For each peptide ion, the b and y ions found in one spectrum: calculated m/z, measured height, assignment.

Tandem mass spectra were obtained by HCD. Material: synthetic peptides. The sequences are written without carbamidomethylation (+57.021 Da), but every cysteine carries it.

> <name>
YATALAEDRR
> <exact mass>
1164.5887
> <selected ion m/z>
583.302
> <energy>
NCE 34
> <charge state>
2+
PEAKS
175.119|100 y1; 331.220|65 y2; 235.108|47 b2; 466.251|31 y8²⁺; 336.155|23 b3; 501.770|19 y9²⁺
407.193|15 b4; 646.327|15 y5; 446.247|11 y3; 415.728|10 y7²⁺; 520.277|10 b5; 759.411|9 y6
575.290|7 y4; 931.496|7 y8; 323.667|6 y5²⁺
END

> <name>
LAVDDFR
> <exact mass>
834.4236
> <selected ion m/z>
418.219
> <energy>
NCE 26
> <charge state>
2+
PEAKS
651.310|100 y5; 322.187|59 y2; 722.347|57 y6; 185.128|46 b2; 552.241|38 y4; 437.214|16 y3
326.158|4 y5²⁺; 175.119|3 y1; 284.197|1 b3
END

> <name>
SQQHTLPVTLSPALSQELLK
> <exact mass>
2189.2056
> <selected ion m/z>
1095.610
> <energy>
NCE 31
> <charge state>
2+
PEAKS
1495.873|100 y14; 695.347|69 b6; 582.263|58 b5; 998.588|31 y9; 481.215|28 b4; 1085.620|20 y10
717.414|16 y6; 1608.957|16 y15; 1299.752|14 y12; 216.098|13 b2; 891.468|13 b8; 344.156|11 b3
1192.632|11 b11; 1105.600|10 b10; 260.197|9 y2; 373.281|9 y3; 1710.005|9 y16; 147.113|8 y1
924.035|7 y17²⁺; 1198.704|7 y11; 630.382|6 y5; 830.498|6 y7; 909.473|6 b17²⁺; 502.324|5 y4
992.516|4 b9; 1398.820|4 y13; 1473.806|4 b14; 596.820|3 b11²⁺; 680.865|3 b13²⁺; 792.400|3 b7
1022.557|3 b19²⁺; 1360.722|3 b13; 1817.939|3 b17; 553.304|2 b10²⁺; 737.407|2 b14²⁺; 1560.838|2 b15
END

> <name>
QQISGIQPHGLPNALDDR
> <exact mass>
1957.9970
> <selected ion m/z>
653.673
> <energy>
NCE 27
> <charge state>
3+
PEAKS
795.405|100 y15²⁺; 851.947|43 y16²⁺; 852.457|37 b8; 751.889|34 y14²⁺; 800.390|32 y7; 602.807|25 y11²⁺
290.146|16 y2; 970.495|14 y9; 257.124|12 b2; 554.281|11 y10²⁺; 1204.607|11 y11; 175.119|8 y1
666.836|7 y12²⁺; 400.698|6 y7²⁺; 723.378|6 y13²⁺; 370.208|4 b3; 703.337|3 y6; 1107.554|3 y10
405.173|2 y3; 518.257|2 y4; 589.294|2 y5; 755.405|2 b7; 913.474|2 y8; 457.241|1 b4
END

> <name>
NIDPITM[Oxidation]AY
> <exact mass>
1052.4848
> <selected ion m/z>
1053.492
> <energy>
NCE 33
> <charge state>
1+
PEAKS
711.338|100 y6; 343.161|96 b3; 440.214|77 b4; 228.134|75 b2; 501.201|74 y4; 400.154|49 y3
654.346|22 b6; 553.298|15 b5; 801.381|15 b7; 253.118|14 y2; 872.418|9 b8; 826.365|5 y7
182.081|4 y1; 614.285|4 y5
END

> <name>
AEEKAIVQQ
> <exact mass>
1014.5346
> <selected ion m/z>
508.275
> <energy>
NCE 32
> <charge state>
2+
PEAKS
147.076|100 y1; 642.346|62 b6; 741.414|49 b7; 529.262|42 b5; 201.087|33 b2; 458.225|19 b4
275.135|17 y2; 815.462|14 y7; 330.130|11 b3; 869.473|11 b8; 686.420|7 y6; 374.203|6 y3
END

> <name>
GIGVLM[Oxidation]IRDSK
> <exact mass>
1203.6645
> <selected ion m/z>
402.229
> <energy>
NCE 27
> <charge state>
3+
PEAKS
517.787|100 y9²⁺; 234.145|51 y2; 439.742|37 y7²⁺; 171.113|21 b2; 765.392|15 y6; 878.476|15 y7
618.357|12 y5; 489.276|7 y8²⁺; 505.273|6 y4; 147.113|5 y1; 228.134|5 b3; 383.200|4 y6²⁺
349.172|2 y3
END

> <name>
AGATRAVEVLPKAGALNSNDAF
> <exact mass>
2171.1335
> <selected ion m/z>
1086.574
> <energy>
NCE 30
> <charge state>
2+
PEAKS
968.552|100 b10; 1204.596|27 y12; 855.468|24 b9; 756.400|17 b8; 1193.700|11 b12; 1264.737|9 b13
627.357|7 b7; 1317.680|6 y13; 979.448|5 y10; 1004.035|5 b21²⁺; 457.252|4 b5; 810.465|4 b17²⁺
911.003|4 b19²⁺; 1505.880|4 b16; 780.352|3 y7; 1392.796|3 b15; 528.289|2 b6; 553.225|2 y5
667.268|2 y6; 853.981|2 b18²⁺; 908.411|2 y9; 1065.605|2 b11; 1321.759|2 b14; 1545.791|2 y15
END

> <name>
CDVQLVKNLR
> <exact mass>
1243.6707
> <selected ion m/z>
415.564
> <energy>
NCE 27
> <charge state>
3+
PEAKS
542.827|100 y9²⁺; 530.341|65 y4; 485.314|63 y8²⁺; 435.780|42 y7²⁺; 629.409|36 y5; 402.246|33 y3
742.493|29 y6; 371.750|28 y6²⁺; 175.119|23 y1; 265.674|19 y4²⁺; 276.065|18 b2; 503.192|14 b4
315.208|11 y5²⁺; 375.133|11 b3; 288.203|10 y2; 616.276|7 b5; 870.552|7 y7
END

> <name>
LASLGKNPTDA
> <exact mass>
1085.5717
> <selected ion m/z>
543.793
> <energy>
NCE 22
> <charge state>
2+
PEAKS
185.128|100 b2; 702.342|85 y7; 902.458|70 y9; 451.733|54 y9²⁺; 499.269|46 b10²⁺; 272.160|42 b3
205.082|38 y2; 403.182|21 y4; 441.756|18 b9²⁺; 815.426|18 y8; 385.245|17 b4; 882.504|17 b9
684.404|11 b7; 442.266|10 b5; 973.495|9 y10; 487.251|8 y10²⁺; 645.320|8 y6; 517.225|7 y5
408.217|4 y8²⁺; 570.361|4 b6; 391.232|3 b8²⁺; 306.130|2 y3; 997.531|1 b10
END

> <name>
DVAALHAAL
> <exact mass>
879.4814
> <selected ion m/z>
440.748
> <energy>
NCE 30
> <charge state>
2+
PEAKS
666.393|100 y7; 215.103|76 b2; 411.235|34 y4; 595.356|22 y6; 286.140|18 b3; 524.319|18 y5
132.102|11 y1; 678.357|7 b7; 333.700|6 y7²⁺; 749.394|6 b8; 357.177|4 b4; 607.320|3 b6
203.139|2 y2
END

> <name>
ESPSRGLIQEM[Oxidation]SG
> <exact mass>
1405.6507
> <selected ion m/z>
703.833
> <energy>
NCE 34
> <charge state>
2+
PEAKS
840.457|100 b8; 968.516|81 b9; 1097.559|65 b10; 727.373|48 b7; 310.107|46 y3; 163.071|37 y2
557.268|18 b5; 217.082|15 b2; 595.795|15 y11²⁺; 549.283|14 b10²⁺; 1190.583|14 y11; 567.208|10 y5
614.289|10 b6; 439.149|9 y4; 484.762|9 b9²⁺; 1093.531|5 y10; 1006.499|4 y9
END

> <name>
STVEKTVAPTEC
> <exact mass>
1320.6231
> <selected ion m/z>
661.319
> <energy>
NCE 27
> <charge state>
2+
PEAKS
179.048|100 y1; 506.192|79 y4; 816.446|50 b8; 577.229|25 y5; 1143.589|17 b11; 308.091|15 y2
745.409|15 b7; 1014.547|13 b10; 1133.551|12 y10; 189.087|8 b2; 905.440|8 y8; 1034.482|8 y9
409.139|4 y3
END

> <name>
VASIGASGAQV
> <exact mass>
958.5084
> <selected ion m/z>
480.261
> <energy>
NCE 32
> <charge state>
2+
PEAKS
171.113|100 b2; 118.086|92 y1; 258.145|66 b3; 246.145|42 y2; 643.341|34 b8; 589.294|13 y7
789.410|12 y9; 428.250|11 b5; 461.235|11 y5; 499.287|11 b6; 714.378|11 b9; 586.320|7 b7
371.229|5 b4; 842.437|5 b10
END